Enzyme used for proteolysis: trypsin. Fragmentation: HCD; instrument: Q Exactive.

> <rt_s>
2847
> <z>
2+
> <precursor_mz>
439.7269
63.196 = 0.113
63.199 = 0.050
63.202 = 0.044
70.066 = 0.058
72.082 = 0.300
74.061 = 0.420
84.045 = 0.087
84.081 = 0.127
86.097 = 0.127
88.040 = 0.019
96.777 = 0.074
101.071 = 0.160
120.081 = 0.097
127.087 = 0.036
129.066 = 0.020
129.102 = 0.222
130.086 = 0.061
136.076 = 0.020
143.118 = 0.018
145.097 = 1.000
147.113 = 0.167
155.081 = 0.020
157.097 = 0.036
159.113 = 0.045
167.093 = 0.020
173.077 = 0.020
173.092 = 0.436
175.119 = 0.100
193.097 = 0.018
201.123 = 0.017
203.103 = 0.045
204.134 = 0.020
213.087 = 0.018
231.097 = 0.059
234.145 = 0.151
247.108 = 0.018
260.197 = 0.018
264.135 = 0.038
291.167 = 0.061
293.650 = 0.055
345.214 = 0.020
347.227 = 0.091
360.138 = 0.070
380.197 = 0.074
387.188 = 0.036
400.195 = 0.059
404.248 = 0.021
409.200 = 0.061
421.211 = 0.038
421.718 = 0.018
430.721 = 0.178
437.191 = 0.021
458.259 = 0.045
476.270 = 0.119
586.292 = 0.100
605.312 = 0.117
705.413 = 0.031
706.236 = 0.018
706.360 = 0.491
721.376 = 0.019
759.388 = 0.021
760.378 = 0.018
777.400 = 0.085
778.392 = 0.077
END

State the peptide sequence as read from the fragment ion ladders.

The precursor appears at m/z 439.7269 with charge 2+; its neutral mass is 877.439 Da.

y fragments, read from the C-terminus, starting with one water and one proton (19.018):
y1 147.113: +128.095 = K
y2 234.145: +87.032 = S
y3 347.227: +113.082 = L/I
y4 476.270: +129.043 = E
y5 605.312: +129.042 = E
y6 706.360: +101.048 = T
y7 777.400: +71.040 = A
Final y -> MH+: 101.05 = T

The sequence assigned to this spectrum is TATEELSK, and its computed mass is 877.439 Da. Telling L from I takes more than these masses.

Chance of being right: 0.99
Fragment annotation:
- 147.11: y1
- 234.15: y2
- 347.23: y3
- 476.27: y4
- 605.31: y5
- 706.36: y6
- 777.40: y7
- 173.09: b2
- 129.10: y1-H2O
- 130.09: y1-NH3
- 458.26: y4-H2O
- 759.39: y7-H2O
- 760.38: y7-NH3
- 380.20: y7-H2O++
- 155.08: b2-H2O
- 74.06: a1
- 145.10: a2
- 430.72: p-H2O++
- 201.12: int LS
- 203.10: int TE-CO
- 213.09: int TE-H2O
- 231.10: int TE
- 360.14: int TEE
- 84.05: immonium E-H2O
- 84.08: immonium K-NH3
- 86.10: immonium L/I